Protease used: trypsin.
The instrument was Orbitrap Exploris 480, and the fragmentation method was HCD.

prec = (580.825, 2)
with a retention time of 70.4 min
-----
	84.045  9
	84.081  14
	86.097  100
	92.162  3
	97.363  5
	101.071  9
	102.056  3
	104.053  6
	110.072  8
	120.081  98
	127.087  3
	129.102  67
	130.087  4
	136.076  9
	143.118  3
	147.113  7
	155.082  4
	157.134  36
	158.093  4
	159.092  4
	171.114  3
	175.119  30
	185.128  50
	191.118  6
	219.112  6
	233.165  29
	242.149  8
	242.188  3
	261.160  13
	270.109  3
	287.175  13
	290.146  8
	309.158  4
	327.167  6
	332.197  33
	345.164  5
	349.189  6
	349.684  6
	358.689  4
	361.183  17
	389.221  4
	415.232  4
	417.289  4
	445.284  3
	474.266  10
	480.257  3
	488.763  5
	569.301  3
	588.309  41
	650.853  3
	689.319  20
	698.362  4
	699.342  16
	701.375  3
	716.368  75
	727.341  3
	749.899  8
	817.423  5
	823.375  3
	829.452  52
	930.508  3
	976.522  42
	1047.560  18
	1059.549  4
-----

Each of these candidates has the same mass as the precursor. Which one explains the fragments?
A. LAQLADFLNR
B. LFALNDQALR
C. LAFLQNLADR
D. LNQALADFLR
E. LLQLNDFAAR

C, i.e. LAFLQNLADR.

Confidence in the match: very high
Ions assigned: 84.045 immonium Q-NH3, 86.097 immonium L/I, 101.071 immonium Q, 120.081 immonium F, 157.134 a2, 158.093 y1-NH3, 175.119 y1, 185.128 b2, 191.118 internal AF-CO, 219.112 internal AF, 233.165 internal FL-CO, 242.149 internal LQ, 261.160 internal FL, 290.146 y2, 332.197 b3, 349.684 y6-H2O²⁺, 358.689 y6²⁺, 361.183 y3, 389.221 internal FLQ, 415.232 y7²⁺, 417.289 a4, 445.284 b4, 474.266 y4, 488.763 y8²⁺, 588.309 y5, 698.362 y6-H2O, 699.342 y6-NH3, 716.368 y6, 829.452 y7, 976.522 y8, 1047.560 y9